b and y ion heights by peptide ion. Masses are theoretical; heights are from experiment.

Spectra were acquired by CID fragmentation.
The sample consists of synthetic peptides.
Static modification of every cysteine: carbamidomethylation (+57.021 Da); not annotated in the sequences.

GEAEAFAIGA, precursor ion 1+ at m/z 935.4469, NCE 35
789.3777 [1000] "b8"
846.3992 [260] "b9"
676.2937 [256] "b7"
605.2566 [80] "b6"
458.1881 [17] "b5"
478.2660 [16] "y5"
387.1510 [8] "b4"
549.3031 [7] "y6"
749.3828 [5] "y8"
678.3457 [4] "y7"
878.4254 [1] "y9"

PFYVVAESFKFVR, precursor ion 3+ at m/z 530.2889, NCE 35
672.8691 [1000] "y11^2"
746.4034 [250] "y12^2"
541.8033 [135] "y9^2"
591.3375 [123] "y10^2"
245.1284 [85] "b2"
392.2292 [53] "y6^2"
408.1918 [45] "b3"
492.2691 [35] "y8^2"
421.2558 [29] "y3"
983.5309 [22] "y8"
507.2602 [21] "b4"
783.4512 [19] "y6"
549.3508 [16] "y4"
912.4938 [15] "y7"
456.7505 [14] "y7^2"
606.3286 [13] "b5"
1082.5994 [12] "y9"
696.4191 [11] "y5"
677.3657 [10] "b6"
806.4083 [8] "b7"
274.1874 [5] "y2"
275.1790 [4] "y4^2"
175.1190 [4] "y1"
348.7132 [4] "y5^2"
893.4404 [2] "b8"
658.3397 [2] "b11^2"
1181.6677 [2] "y10"
1168.6038 [1] "b10"
1040.5088 [1] "b9"
1315.6721 [1] "b11"
211.1315 [1] "y3^2"

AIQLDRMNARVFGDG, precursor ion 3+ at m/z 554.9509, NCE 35
739.8621 [1000] "y13^2"
675.8328 [359] "y12^2"
708.3824 [128] "b12^2"
619.2908 [110] "y11^2"
794.4067 [107] "b14^2"
736.8932 [74] "b13^2"
313.1870 [64] "b3"
541.2980 [50] "b5"
634.8483 [50] "b11^2"
185.1284 [48] "b2"
507.2635 [39] "b9^2"
395.1561 [35] "y4"
426.2711 [32] "b4"
471.7449 [25] "b8^2"
585.3140 [21] "b10^2"
721.3628 [17] "y7"
418.2065 [17] "y8^2"
835.4057 [16] "y8"
650.3256 [15] "y6"
697.3992 [14] "b6"
349.2032 [13] "b6^2"
561.7773 [11] "y10^2"
483.7267 [10] "y9^2"
414.7234 [10] "b7^2"
248.0877 [9] "y3"
191.0663 [7] "y2"
966.4462 [6] "y9"
796.4041 [6] "y14^2"
828.4396 [5] "b7"
942.4825 [2] "b8"
361.1850 [2] "y7^2"
1013.5197 [1] "b9"

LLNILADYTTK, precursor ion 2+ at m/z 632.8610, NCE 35
811.4196 [1000] "y7"
698.3356 [898] "y6"
1038.5466 [590] "y9"
567.3865 [371] "b5"
454.3024 [355] "b4"
341.2183 [282] "b3"
924.5037 [187] "y8"
627.2985 [146] "y5"
512.2715 [128] "y4"
227.1754 [90] "b2"
519.7769 [79] "y9^2"
753.4505 [67] "b7"
349.2082 [64] "y3"
916.5139 [43] "b8"
576.3190 [33] "y10^2"
1017.5615 [31] "b9"
248.1605 [25] "y2"
1118.6093 [18] "b10"
638.4236 [14] "b6"
1151.6306 [13] "y10"
406.2134 [1] "y7^2"
314.1529 [1] "y5^2"

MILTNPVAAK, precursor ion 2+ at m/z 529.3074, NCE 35
813.4828 [1000] "y8"
700.3988 [349] "y7"
245.1318 [346] "b2"
599.3511 [135] "y6"
485.3082 [110] "y5"
358.2159 [96] "b3"
407.2451 [66] "y8^2"
459.2636 [53] "b4"
926.5670 [51] "y9"
218.1499 [48] "y2"
573.3065 [34] "b5"
289.1870 [28] "y3"
463.7871 [27] "y9^2"
911.5019 [25] "b9"
769.4277 [15] "b7"
840.4648 [13] "b8"
670.3593 [10] "b6"
388.2554 [4] "y4"
300.1792 [2] "y6^2"
243.1577 [2] "y5^2"
350.7030 [1] "y7^2"
147.1128 [1] "y1"

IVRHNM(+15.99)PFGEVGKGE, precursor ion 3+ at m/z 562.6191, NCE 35
384.2027 [1000] "b6^2"
460.2296 [724] "y9^2"
675.3308 [723] "y7"
506.2633 [667] "b8^2"
506.3198 [667] "b4"
919.4520 [588] "y9"
677.3403 [451] "b12^2"
741.3878 [436] "b13^2"
489.2667 [433] "y5"
767.3981 [432] "b6"
648.8295 [406] "b11^2"
310.6850 [342] "b5^2"
737.3488 [314] "y13^2"
599.2953 [284] "b10^2"
534.7740 [249] "b9^2"
390.1983 [194] "y4"
620.3627 [169] "b5"
338.1690 [150] "y7^2"
769.8984 [136] "b14^2"
822.3992 [131] "y8"
533.7473 [111] "y10^2"
659.2982 [105] "y12^2"
590.7688 [98] "y11^2"
432.7291 [97] "b7^2"
618.3093 [91] "y6"
369.2609 [78] "b3"
245.1370 [62] "y5^2"
205.0819 [59] "y2"
333.1768 [46] "y3"
786.8830 [37] "y14^2"
213.1598 [35] "b2"
185.1341 [31] "b3^2"
1066.4874 [16] "y10"
864.4509 [14] "b7"
1011.5193 [12] "b8"
253.6635 [9] "b4^2"
1197.5834 [7] "b10"
1068.5408 [7] "b9"
309.6583 [5] "y6^2"
167.0921 [3] "y3^2"
1180.5303 [3] "y11"
1353.6732 [1] "b12"

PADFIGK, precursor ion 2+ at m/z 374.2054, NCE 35
579.3137 [1000] "y5"
650.3508 [899] "y6"
284.1241 [238] "b3"
169.0972 [229] "b2"
464.2867 [207] "y4"
204.1343 [203] "y2"
431.1925 [186] "b4"
544.2766 [108] "b5"
147.1128 [80] "y1"
317.2183 [60] "y3"
601.2980 [45] "b6"
325.6790 [2] "y6^2"
290.1605 [1] "y5^2"

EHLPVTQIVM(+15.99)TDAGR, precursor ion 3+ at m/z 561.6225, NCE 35
777.4089 [1000] "y14^2"
666.2875 [930] "y6"
509.2900 [911] "b9^2"
459.7558 [819] "b8^2"
519.2521 [473] "y5"
383.1816 [442] "y7^2"
765.3560 [392] "y7"
726.3636 [334] "b13^2"
582.8077 [300] "b10^2"
633.3315 [286] "b11^2"
805.4203 [279] "b7"
303.1775 [275] "y3"
690.8450 [240] "b12^2"
418.2045 [232] "y4"
918.5043 [231] "b8"
439.7237 [230] "y8^2"
477.2456 [207] "b4"
503.7529 [181] "y9^2"
333.6474 [169] "y6^2"
554.2768 [155] "y10^2"
403.2138 [142] "b7^2"
878.4400 [140] "y8"
1017.5728 [95] "b9"
232.1404 [89] "y2"
380.1928 [86] "b3"
576.3140 [82] "b5"
708.8794 [81] "y13^2"
652.3373 [56] "y12^2"
754.8743 [54] "b14^2"
288.6606 [53] "b5^2"
260.1297 [47] "y5^2"
677.3617 [46] "b6"
267.1088 [45] "b2"
175.1190 [37] "y1"
339.1845 [34] "b6^2"
239.1264 [17] "b4^2"
603.8110 [13] "y11^2"
1303.6675 [9] "y12"

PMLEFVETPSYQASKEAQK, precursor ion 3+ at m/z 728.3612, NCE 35
977.9915 [1000] "y17^2"
921.4494 [384] "y16^2"
783.3939 [331] "y14^2"
618.8146 [233] "y11^2"
856.9282 [224] "y15^2"
669.3384 [179] "y12^2"
1043.5117 [178] "y18^2"
690.3781 [124] "y6"
1044.5071 [93] "b9"
471.2272 [90] "b4"
717.3640 [87] "b6"
618.2956 [77] "b5"
919.4375 [67] "b16^2"
229.1005 [64] "b2"
342.1846 [62] "b3"
603.3461 [54] "y5"
889.4738 [51] "y8"
846.4066 [50] "b7"
1236.6219 [48] "y11"
1018.9854 [47] "b18^2"
854.9162 [41] "b15^2"
954.9561 [40] "b17^2"
761.4152 [40] "y7"
570.2882 [36] "y10^2"
1131.5391 [34] "b10"
947.4543 [34] "b8"
1052.5371 [32] "y9"
475.2511 [29] "y4"
1337.6696 [26] "y12"
381.2112 [23] "y7^2"
445.2405 [23] "y8^2"
733.8597 [21] "y13^2"
346.2085 [16] "y3"
1139.5691 [15] "y10"
1466.7122 [13] "y13"
238.1292 [10] "y4^2"
302.1767 [6] "y5^2"
275.1714 [6] "y2"
1294.6024 [1] "b11"

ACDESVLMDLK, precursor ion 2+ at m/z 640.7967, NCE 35
1049.5183 [1000] "y9"
619.3484 [603] "y5"
506.2643 [435] "y4"
805.4488 [381] "y7"
605.2781 [318] "y10^2"
375.2238 [285] "y3"
934.4914 [206] "y8"
260.1969 [193] "y2"
718.4167 [177] "y6"
906.3696 [169] "b8"
232.0750 [156] "b2"
775.3291 [146] "b7"
476.1446 [146] "b4"
1021.3965 [136] "b9"
347.1020 [123] "b3"
662.2450 [118] "b6"
1134.4806 [80] "b10"
563.1766 [72] "b5"
525.2628 [23] "y9^2"
403.2280 [12] "y7^2"
310.1778 [9] "y5^2"
1209.5490 [4] "y10"

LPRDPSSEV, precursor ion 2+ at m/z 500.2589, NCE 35
441.7194 [1000] "b8^2"
482.2722 [447] "b4"
753.3890 [204] "b7"
882.4316 [191] "b8"
443.7169 [151] "y8^2"
518.2457 [130] "y5"
666.3569 [124] "b6"
886.4265 [49] "y8"
367.2452 [47] "b3"
333.6821 [46] "b6^2"
334.1609 [46] "y3"
789.3737 [35] "y7"
247.1288 [31] "y2"
377.1981 [23] "b7^2"
633.2726 [20] "y6"
579.3250 [16] "b5"
211.1441 [15] "b2"
395.1905 [2] "y7^2"
290.1661 [1] "b5^2"
241.6397 [1] "b4^2"